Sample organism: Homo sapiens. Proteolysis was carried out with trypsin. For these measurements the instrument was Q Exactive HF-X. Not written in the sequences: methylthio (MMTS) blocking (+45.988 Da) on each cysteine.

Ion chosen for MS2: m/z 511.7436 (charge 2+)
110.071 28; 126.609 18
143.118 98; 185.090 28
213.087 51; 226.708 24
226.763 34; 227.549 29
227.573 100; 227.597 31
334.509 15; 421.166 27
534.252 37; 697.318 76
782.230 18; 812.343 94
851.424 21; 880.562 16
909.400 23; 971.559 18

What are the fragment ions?
  421.166 y3
  534.252 y4
  697.318 y5
  812.343 y6
  909.400 y7

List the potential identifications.
LPDYICPR
Assignment confidence: 99%

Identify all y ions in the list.
y3, y4, y5, y6 and y7.